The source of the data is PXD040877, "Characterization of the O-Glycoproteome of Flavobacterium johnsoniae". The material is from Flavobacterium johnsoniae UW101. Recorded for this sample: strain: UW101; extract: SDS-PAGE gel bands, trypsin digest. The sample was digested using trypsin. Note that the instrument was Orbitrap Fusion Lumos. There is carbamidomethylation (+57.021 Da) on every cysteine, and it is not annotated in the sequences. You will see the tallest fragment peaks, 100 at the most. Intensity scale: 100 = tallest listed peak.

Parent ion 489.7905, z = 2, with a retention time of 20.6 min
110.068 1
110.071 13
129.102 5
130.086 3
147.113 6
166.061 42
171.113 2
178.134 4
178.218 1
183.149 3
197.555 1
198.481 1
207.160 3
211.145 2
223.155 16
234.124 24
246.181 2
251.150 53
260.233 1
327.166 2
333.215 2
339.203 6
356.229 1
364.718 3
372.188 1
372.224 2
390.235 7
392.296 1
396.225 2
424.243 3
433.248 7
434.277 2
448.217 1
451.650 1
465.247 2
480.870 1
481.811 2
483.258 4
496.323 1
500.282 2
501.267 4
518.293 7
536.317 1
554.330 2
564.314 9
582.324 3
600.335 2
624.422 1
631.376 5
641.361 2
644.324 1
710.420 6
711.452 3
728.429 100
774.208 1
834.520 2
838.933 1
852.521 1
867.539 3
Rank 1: IHPLQGSVK (near certain)
Modified residues: none
Calculated monoisotopic mass: 977.5658 Da
Precursor error: +0.6 ppm
Share of listed intensity explained: 68%
Backbone bonds with an ion: 8 of 8
Residues the ladder does not order: none
Peak identities:
110.071: Imm-H
129.102: y1-18
130.086: y1-17
147.113: y1
183.149: int. PL-28
211.145: int. PL
223.155: a2
246.181: y2
251.150: b2
333.215: y3
339.203: int. PLQ
364.718: y7^2+
372.188: int. QGSV
372.224: y4-18
390.235: y4
396.225: int. PLQG
424.243: y8-18^2+
433.248: y8^2+
483.258: int. PLQGS
500.282: y5-18
501.267: y5-17
518.293: y5
582.324: int. PLQGSV
631.376: y6
710.420: y7-18
728.429: y7